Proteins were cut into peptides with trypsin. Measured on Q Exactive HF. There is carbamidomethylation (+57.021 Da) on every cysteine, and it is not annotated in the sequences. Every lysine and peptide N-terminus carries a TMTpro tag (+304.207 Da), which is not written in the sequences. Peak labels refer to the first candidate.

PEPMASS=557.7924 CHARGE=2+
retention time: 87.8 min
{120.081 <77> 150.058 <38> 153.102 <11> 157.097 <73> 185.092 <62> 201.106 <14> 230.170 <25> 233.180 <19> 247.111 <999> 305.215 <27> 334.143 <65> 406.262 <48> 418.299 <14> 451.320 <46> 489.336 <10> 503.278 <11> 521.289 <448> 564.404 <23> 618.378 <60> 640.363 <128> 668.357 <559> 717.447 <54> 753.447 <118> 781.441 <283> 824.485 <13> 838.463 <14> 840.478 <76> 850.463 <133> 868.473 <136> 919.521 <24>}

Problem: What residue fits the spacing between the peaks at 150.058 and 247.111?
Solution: Subtraction gives 97.053, which matches the residue mass of proline (P) (97.053).

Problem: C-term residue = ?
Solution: Methionine (M)

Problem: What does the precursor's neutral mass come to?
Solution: It is 1113.570 Da, since (m/z − 1.00728) × 2 gives that value.

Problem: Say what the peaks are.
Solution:
Imm-F 120.081
y1 150.058
internal-SP-CO 157.097
internal-SP 185.092
y2 247.111
cleaved tag 305.215
y3 334.143
b1 406.262
b2-H2O 503.278
b2 521.289
a3 640.363
b3 668.357
a4 753.447
b4 781.441
a5 840.478
b5-H2O 850.463
b5 868.473

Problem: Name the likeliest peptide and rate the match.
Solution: TDFLSPM, almost certain, 99%

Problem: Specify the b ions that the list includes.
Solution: b1, b2, b3, b4 and b5.